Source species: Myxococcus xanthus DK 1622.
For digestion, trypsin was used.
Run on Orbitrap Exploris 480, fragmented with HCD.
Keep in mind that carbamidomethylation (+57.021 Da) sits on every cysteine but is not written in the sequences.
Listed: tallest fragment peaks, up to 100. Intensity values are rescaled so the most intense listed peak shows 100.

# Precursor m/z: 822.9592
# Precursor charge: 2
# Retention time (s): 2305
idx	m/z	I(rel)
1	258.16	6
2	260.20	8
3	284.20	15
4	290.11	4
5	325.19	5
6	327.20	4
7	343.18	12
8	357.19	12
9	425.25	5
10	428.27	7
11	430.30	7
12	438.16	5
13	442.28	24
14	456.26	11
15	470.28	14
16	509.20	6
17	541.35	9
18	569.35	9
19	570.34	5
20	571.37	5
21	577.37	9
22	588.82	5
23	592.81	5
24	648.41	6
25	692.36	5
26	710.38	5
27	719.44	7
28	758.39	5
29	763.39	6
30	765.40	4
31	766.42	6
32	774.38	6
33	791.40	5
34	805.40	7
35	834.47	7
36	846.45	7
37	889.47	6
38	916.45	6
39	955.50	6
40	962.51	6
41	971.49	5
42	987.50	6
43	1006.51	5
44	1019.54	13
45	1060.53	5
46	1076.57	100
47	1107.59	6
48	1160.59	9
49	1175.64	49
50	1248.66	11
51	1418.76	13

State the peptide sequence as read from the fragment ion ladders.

Precursor m/z 822.9592 at 2+ works out to 1643.904 Da neutral mass.

From a start of water plus a proton (19.018), the y ions read from the C-terminal end:
y2 260.20: +241.18 = possibly K + L/I
y4 430.30: +170.10 = possibly A + V, or G + L/I
y5 577.37: +147.07 = F
y6 648.41: +71.04 = A
y7 719.44: +71.03 = A
y8 834.47: +115.03 = D
y10 1019.54: +185.07 = possibly A + N, or G + Q
y11 1076.57: +57.03 = G
y12 1175.64: +99.07 = V
y14 1418.76: +243.12 = possibly D + K, or G + W, or R + S
Between the last y ion and the whole peptide (MH+): 226.15 = tentatively L/I + L/I

Reading from the N-terminal end, the b series starts at a proton (1.007):
b(n) 284.20: +283.19 = an unread stretch
b(n) 470.28: +186.08 = W
b(n) 569.35: +99.07 = V

b 284.20 plus y 1418.76 differs from the neutral mass plus two protons by 57.04 = G

Partial sequence: [226.15]GWVG[185.07]DAAF[170.10][241.18].

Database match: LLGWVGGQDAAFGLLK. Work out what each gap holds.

Gap 226.15 -> LL (226.168)
Gap 185.07 -> GQ (185.080)
Gap 170.10 -> GL (170.106)
Gap 241.18 -> LK (241.179)
The whole peptide comes to 1643.904 Da, against 1643.904 measured.

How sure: near certain
Assignments: 260.20 [y2+], 430.30 [y4+], 577.37 [y5+], 648.41 [y6+], 719.44 [y7+], 834.47 [y8+], 1019.54 [y10+], 1076.57 [y11+], 1175.64 [y12+], 1418.76 [y14+], 766.42 [y15++], 284.20 [b3+], 470.28 [b4+], 569.35 [b5+], 442.28 [a4+], 541.35 [a5+], 343.18 [internal GWV], 357.19 [internal LGW], 456.26 [internal LGWV]